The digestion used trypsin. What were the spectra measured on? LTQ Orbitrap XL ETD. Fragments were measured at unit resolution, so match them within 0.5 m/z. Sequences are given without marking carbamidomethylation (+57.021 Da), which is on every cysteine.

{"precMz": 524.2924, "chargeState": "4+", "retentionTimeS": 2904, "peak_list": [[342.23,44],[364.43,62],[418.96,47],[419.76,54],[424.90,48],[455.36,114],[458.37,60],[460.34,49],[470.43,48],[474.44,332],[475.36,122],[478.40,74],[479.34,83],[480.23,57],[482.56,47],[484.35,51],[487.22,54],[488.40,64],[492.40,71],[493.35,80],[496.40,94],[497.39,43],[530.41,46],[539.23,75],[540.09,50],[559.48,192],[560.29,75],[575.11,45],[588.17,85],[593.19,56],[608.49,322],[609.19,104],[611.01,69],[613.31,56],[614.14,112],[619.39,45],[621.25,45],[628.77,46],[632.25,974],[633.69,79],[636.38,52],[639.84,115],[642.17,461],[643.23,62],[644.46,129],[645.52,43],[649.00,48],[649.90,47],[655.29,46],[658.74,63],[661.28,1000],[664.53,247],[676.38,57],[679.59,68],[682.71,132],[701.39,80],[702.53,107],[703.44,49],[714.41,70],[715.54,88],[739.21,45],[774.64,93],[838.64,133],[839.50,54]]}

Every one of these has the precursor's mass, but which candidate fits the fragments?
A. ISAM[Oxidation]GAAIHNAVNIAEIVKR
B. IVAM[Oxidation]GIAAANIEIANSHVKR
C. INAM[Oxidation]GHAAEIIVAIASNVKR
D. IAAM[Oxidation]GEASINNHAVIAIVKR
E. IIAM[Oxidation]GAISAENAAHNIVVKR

A

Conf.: very strong
Ion assignments: 455.36 -> y12^3, 559.48 -> y16^3, 608.49 -> y17^3, 614.14 -> y11^2, 632.25 -> y18^3, 644.46 -> y5, 645.52 -> y5 13C, 661.28 -> y19^3, 682.71 -> y12^2, 715.54 -> y6, 774.64 -> y14^2, 838.64 -> y16^2